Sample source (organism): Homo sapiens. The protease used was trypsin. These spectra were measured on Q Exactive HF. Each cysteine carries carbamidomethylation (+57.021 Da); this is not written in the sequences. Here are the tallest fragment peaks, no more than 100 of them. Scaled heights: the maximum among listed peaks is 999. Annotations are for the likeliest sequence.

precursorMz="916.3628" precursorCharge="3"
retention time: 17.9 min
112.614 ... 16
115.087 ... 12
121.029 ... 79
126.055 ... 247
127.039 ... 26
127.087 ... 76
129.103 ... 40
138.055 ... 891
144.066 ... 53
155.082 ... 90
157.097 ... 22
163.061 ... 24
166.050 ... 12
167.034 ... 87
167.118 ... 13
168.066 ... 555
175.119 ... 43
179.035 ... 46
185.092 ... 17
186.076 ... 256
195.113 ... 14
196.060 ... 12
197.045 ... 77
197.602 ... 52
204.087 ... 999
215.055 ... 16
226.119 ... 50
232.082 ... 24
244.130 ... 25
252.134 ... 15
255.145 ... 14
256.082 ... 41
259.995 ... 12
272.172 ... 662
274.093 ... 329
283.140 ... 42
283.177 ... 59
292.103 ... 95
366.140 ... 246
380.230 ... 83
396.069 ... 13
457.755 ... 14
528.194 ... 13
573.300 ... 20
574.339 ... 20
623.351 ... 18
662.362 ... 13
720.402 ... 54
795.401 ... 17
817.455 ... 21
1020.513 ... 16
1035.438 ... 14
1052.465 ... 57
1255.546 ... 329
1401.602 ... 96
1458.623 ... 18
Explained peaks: 204.09 HexNAc, 138.06 HexNAc fragment, 272.17 y2, 168.07 HexNAc-2H2O, 274.09 NeuAc-H2O, 1255.55 Y1, 186.08 HexNAc-H2O, 366.14 HexHexNAc, 1401.60 Y1+Fuc, 292.10 NeuAc, 1052.47 Y0, 144.07 HexNAc fragment, 175.12 y1, 573.30 y5, 1458.62 Y2, 255.15 y2-NH3, 528.19 Hex2HexNAc
First choice: SYN(HexNAc3Hex4Fuc1NeuAc1)DSVDPR (0.90)
Modifications: an N-glycan of composition HexNAc3Hex4Fuc1NeuAc1 on N3; Monoisotopic mass: 2746.0598 Da; Mass error: +2.5 ppm; Matched intensity: 75%; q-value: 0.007; Source protein: Myeloperoxidase (MPO, P05164); Position in protein: 481-489; Neutral mass: 2746.067 Da